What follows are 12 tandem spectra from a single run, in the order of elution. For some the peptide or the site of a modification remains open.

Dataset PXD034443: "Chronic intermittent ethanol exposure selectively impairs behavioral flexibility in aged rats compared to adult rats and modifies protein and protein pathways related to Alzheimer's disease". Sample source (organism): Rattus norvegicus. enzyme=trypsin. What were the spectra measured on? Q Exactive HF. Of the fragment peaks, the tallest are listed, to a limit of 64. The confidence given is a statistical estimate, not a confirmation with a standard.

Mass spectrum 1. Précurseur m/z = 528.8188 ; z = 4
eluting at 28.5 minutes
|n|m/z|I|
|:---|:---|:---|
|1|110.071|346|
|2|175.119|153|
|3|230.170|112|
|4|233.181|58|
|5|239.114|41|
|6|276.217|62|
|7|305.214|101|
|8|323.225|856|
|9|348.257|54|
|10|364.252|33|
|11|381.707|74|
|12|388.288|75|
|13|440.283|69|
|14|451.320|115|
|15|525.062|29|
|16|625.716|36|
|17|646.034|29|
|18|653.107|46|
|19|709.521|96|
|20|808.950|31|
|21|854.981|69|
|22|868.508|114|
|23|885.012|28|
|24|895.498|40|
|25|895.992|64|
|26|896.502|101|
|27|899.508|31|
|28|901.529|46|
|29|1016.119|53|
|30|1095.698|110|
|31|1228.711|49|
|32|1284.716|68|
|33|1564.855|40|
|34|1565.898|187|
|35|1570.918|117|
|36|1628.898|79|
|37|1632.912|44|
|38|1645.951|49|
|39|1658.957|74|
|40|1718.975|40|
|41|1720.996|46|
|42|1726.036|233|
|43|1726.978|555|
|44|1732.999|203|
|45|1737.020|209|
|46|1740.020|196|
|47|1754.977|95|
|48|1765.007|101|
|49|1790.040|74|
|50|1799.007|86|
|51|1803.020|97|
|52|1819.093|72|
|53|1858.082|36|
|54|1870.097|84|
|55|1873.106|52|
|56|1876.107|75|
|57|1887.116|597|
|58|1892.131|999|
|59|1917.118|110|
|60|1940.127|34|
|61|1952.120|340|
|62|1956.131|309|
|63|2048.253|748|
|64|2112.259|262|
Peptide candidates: none found
Precursor neutral mass: 2111.246 Da

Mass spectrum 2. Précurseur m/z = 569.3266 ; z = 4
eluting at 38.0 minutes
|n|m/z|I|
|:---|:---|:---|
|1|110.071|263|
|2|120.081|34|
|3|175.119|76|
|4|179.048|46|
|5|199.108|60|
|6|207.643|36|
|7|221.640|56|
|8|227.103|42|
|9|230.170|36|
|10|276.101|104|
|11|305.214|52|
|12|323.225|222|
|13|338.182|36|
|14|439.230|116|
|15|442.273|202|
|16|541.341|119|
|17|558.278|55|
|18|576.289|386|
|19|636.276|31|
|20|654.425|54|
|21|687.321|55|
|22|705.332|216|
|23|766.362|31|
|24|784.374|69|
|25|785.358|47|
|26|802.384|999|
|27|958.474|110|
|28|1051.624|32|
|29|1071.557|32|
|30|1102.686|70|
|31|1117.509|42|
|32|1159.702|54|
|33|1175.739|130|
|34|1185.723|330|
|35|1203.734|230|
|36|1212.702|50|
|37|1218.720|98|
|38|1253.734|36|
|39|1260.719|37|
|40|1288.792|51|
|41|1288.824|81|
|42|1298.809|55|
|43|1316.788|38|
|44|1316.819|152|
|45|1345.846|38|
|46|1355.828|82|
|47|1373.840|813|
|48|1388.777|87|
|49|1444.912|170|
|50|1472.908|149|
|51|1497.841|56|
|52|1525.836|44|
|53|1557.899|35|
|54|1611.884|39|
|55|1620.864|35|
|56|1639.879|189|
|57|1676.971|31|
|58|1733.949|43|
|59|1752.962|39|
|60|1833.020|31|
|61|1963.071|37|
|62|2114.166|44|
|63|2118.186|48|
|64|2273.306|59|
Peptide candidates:
1) [+304.2071]-HVLEARQDLC[+57.0215]LHPLIR (very low)
Precursor neutral mass: 2273.277 Da
Fragment assignments:
* 110.071 = imm(H)
* 175.119 = y_1
* 221.640 = b_1^2+
* 305.214 = cleaved tag
* 442.273 = b_1
* 541.341 = b_2
* 654.425 = b_3
* 1620.864 = y_13
* 1639.879 = b_11
* 1733.949 = y_14
* 1833.020 = y_15

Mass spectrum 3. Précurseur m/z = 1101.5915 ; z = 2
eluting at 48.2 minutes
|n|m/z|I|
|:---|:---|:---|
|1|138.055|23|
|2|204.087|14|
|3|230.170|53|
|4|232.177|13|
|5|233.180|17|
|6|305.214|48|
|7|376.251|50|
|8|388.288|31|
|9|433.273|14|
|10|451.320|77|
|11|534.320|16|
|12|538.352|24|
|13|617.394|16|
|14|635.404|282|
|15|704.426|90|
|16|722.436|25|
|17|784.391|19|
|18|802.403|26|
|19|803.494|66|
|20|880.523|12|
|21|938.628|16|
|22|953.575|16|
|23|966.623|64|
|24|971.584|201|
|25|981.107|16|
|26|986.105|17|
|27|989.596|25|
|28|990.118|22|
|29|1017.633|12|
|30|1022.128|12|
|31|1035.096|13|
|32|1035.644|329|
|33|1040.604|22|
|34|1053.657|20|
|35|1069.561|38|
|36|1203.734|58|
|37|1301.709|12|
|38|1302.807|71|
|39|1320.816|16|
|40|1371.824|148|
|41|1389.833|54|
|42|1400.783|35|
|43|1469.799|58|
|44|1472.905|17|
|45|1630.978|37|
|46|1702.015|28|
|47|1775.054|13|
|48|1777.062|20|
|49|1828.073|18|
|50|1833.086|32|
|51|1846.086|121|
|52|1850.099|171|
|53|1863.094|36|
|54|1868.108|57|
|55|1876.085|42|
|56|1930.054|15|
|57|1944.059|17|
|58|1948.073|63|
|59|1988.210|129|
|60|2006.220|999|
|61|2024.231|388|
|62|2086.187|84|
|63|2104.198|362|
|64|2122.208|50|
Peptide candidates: no confident match
Precursor neutral mass: 2201.168 Da

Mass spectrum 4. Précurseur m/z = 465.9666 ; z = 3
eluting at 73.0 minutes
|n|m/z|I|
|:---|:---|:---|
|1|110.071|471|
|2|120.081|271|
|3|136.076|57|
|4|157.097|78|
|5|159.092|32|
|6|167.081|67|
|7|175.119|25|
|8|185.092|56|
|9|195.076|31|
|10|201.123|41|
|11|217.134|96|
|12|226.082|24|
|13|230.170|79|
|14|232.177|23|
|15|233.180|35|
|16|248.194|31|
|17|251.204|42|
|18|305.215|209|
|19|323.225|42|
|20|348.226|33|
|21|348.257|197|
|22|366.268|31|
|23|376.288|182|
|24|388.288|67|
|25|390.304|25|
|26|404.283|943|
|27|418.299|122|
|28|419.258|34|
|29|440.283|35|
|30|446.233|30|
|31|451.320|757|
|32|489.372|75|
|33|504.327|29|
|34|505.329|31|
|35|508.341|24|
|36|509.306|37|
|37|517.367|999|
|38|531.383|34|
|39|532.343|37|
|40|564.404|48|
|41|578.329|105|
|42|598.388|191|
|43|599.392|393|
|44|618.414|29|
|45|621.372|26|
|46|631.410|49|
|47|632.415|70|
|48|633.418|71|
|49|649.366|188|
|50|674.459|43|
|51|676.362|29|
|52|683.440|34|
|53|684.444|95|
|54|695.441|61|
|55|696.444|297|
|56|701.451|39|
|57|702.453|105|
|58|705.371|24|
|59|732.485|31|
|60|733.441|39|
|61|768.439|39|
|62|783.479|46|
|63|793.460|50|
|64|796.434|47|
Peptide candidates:
1) [+304.2071]-VIPSPFK[+304.2071] (low)
Precursor neutral mass: 1394.878 Da
Fragment assignments:
* 120.081 = imm(F)
* 157.097 = int PS-CO
* 167.081 = int PS-H2O
* 185.092 = int PS
* 305.215 = cleaved tag
* 348.226 = y_3^2+
* 376.288 = a_1
* 404.283 = b_1
* 451.320 = y_1
* 489.372 = a_2
* 517.367 = b_2
* 598.388 = y_2
* 683.440 = b_4-H2O
* 695.441 = y_3
* 701.451 = b_4

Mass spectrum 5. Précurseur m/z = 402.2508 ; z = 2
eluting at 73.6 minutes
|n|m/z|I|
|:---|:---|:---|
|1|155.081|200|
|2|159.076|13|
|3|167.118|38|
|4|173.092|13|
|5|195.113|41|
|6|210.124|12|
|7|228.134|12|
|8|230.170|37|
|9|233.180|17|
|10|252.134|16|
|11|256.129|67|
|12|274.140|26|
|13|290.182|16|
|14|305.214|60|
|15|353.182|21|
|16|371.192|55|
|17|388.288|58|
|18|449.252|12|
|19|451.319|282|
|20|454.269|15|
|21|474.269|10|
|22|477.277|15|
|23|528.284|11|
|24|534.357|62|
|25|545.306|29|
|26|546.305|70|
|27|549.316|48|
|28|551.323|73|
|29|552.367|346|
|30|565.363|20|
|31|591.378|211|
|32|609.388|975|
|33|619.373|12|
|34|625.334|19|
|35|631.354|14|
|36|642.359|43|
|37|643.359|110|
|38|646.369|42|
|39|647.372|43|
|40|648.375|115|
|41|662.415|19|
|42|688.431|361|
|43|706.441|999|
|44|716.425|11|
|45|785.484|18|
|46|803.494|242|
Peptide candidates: no confident match
Precursor neutral mass: 802.487 Da

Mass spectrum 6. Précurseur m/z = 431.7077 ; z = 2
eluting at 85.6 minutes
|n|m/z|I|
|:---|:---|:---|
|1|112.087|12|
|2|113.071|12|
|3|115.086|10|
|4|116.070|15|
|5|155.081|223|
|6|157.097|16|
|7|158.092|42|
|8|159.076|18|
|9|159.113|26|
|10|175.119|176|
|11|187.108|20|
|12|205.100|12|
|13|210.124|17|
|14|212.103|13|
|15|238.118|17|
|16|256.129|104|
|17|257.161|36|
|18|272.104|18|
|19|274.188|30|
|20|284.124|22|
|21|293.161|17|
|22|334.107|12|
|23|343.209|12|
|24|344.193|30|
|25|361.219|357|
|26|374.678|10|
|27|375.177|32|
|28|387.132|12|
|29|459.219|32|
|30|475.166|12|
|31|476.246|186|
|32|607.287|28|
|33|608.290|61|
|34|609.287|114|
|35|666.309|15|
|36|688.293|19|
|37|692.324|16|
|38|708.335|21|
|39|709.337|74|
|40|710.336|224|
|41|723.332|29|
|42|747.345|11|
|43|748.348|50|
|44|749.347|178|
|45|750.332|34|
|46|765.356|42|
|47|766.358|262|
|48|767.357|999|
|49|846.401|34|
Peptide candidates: unassigned
Precursor neutral mass: 861.401 Da

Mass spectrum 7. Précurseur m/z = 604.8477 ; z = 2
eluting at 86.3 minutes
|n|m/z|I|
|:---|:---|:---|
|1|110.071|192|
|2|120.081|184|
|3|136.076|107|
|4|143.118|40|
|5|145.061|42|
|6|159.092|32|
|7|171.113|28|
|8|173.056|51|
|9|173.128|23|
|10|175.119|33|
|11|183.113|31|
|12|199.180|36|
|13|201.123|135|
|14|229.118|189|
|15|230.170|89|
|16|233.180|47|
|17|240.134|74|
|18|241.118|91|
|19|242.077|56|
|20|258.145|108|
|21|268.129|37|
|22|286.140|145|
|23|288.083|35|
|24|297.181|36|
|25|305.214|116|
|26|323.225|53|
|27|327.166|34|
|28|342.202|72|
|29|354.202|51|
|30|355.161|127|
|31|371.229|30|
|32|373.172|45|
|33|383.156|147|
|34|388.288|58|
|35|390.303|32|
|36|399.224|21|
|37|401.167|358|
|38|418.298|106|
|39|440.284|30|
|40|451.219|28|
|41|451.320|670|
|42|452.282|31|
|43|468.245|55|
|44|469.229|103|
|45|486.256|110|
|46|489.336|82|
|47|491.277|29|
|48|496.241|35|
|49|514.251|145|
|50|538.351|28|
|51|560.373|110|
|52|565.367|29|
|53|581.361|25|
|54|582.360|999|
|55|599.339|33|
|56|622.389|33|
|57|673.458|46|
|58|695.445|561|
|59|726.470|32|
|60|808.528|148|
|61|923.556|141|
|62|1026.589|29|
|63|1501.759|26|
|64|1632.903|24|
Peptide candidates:
1) [+42.0106]-SVPSTLMK[+304.2071] (low)
Precursor neutral mass: 1207.681 Da
Fragment assignments:
* 201.123 = a_2
* 229.118 = b_2
* 268.129 = int PST-H2O
* 286.140 = int PST
* 305.214 = cleaved tag
* 399.224 = int PSTL
* 451.320 = y_1
* 486.256 = a_5
* 496.241 = b_5-H2O
* 514.251 = b_5
* 582.360 = y_2
* 695.445 = y_3

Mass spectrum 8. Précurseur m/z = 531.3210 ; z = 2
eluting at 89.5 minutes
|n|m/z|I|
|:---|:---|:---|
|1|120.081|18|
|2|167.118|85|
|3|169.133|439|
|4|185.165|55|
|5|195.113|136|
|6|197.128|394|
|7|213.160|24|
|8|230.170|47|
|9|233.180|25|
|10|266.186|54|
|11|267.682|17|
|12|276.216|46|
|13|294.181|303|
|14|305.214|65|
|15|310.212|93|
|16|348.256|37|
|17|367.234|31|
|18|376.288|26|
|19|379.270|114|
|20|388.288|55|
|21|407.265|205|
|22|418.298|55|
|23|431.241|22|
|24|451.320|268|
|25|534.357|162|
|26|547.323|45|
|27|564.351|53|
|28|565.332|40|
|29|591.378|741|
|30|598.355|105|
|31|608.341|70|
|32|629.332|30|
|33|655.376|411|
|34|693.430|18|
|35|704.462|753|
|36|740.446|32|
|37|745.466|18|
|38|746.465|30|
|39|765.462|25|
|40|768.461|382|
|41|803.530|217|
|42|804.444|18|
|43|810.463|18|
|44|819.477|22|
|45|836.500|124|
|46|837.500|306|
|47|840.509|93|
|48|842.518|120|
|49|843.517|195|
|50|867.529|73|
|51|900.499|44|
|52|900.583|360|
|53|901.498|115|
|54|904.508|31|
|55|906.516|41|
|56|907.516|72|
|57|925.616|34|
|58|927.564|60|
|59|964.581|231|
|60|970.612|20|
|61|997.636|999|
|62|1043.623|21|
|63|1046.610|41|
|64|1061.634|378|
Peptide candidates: none found
Precursor neutral mass: 1060.627 Da

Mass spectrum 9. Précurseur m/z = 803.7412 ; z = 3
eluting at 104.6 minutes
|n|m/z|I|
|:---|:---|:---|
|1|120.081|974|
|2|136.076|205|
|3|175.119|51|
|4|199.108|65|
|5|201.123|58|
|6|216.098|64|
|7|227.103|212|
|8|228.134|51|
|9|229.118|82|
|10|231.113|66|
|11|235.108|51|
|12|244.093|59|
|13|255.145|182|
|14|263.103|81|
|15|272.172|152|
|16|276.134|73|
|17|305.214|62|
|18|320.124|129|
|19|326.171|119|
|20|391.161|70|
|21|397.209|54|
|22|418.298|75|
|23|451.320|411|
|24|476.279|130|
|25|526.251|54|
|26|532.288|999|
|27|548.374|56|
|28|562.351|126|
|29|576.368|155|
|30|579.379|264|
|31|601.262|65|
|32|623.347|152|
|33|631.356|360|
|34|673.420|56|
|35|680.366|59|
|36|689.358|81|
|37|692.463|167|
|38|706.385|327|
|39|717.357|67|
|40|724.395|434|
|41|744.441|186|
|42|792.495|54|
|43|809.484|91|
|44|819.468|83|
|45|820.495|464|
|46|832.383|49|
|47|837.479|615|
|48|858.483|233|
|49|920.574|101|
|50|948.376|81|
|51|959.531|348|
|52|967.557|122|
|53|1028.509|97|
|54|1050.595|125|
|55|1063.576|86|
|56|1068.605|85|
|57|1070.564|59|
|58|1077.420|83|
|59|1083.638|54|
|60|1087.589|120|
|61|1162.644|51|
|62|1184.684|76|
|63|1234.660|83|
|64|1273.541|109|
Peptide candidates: none found
Precursor neutral mass: 2408.202 Da

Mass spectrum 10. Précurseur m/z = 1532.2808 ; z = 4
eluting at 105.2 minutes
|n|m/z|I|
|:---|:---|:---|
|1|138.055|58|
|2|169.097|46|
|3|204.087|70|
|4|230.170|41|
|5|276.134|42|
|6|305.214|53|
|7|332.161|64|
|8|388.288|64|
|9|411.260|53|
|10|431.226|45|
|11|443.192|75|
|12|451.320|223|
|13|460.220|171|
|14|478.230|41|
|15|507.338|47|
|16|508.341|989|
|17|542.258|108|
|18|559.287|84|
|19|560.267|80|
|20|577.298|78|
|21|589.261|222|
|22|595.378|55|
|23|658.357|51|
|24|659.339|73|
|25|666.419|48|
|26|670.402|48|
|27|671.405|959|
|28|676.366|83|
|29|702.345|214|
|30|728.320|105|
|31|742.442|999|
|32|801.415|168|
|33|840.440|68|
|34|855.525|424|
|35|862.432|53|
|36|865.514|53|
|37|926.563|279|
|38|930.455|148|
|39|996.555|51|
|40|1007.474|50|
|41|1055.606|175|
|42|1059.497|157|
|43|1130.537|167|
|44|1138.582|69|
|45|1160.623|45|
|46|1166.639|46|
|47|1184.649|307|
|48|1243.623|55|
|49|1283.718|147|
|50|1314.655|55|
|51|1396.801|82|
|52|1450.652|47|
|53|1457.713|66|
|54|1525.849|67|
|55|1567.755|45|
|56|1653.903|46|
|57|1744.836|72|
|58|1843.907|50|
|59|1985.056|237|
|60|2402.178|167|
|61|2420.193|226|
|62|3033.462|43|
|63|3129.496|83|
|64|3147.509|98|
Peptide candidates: not identified
Precursor neutral mass: 6125.094 Da

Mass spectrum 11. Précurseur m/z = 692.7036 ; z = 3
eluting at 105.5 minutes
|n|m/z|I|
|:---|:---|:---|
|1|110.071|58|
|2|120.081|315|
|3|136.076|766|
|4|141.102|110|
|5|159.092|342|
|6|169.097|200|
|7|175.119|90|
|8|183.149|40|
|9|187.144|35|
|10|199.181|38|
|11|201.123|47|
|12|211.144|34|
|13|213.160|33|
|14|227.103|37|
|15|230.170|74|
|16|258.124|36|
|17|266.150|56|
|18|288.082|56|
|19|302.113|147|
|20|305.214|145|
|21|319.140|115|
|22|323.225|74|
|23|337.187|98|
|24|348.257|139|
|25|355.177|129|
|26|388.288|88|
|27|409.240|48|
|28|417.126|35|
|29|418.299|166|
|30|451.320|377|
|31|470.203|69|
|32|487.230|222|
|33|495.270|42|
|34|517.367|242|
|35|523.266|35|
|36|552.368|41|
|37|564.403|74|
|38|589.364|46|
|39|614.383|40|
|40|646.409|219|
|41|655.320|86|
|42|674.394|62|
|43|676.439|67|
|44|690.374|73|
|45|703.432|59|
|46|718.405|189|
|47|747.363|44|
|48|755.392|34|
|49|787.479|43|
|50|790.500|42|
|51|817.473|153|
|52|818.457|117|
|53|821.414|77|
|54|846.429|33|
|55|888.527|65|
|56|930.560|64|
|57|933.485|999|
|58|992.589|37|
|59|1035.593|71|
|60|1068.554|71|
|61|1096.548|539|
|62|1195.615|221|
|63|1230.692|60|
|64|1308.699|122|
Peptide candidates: unassigned
Precursor neutral mass: 2075.089 Da

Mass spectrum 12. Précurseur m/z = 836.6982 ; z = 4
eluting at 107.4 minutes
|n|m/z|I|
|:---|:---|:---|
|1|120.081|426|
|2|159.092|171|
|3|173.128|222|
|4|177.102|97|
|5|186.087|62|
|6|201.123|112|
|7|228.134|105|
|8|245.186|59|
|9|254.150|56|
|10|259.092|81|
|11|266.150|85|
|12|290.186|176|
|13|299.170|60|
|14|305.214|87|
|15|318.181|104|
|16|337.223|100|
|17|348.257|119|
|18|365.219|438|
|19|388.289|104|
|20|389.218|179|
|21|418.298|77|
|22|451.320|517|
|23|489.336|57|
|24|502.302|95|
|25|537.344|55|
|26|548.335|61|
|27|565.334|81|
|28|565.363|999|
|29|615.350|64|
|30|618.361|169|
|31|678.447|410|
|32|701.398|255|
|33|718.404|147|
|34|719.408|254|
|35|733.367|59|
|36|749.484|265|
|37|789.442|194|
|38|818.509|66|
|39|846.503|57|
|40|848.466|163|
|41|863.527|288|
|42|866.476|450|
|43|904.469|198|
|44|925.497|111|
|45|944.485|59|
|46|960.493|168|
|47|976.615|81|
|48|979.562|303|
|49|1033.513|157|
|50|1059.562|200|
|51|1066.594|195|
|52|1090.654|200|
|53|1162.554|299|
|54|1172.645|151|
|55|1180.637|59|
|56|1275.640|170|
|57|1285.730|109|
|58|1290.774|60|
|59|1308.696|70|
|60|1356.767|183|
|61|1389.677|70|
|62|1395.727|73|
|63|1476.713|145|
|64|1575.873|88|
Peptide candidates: none found
Precursor neutral mass: 3342.764 Da